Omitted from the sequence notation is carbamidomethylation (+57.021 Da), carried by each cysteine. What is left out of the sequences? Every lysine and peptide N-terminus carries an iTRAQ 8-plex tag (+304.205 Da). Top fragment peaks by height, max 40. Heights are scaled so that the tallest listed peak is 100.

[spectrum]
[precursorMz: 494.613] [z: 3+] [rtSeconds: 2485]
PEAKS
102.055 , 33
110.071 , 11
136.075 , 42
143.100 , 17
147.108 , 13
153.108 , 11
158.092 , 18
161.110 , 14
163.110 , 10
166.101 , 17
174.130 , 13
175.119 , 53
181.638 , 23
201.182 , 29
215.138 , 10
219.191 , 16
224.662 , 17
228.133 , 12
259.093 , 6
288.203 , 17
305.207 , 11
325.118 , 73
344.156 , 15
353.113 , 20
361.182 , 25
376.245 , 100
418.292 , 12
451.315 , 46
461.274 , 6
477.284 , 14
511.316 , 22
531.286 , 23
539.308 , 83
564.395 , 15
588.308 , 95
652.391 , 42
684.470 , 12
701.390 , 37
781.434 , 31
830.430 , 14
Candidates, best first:
#1 AYLELGGLGER - 99%
Formula: C59[13C]7H108N17[15N]O20; Theoretical neutral mass: 1480.8192 Da; Bonds covered: 8 of 10; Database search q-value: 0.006; Residues whose order the peaks leave open: G7-L8, G9-E10
Marked peaks: 102.055 = Imm-E, 136.075 = Imm-Y, 158.092 = y1-NH3, 175.119 = y1, 228.133 = LGG internal, 344.156 = y3-NH3, 361.182 = y3, 376.245 = b1, 511.316 = a2, 531.286 = y5, 539.308 = b2, 588.308 = y6, 652.391 = b3, 701.390 = y7, 781.434 = b4, 830.430 = y8

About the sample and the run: The sample was digested using trypsin. Instrument for these spectra: Q Exactive.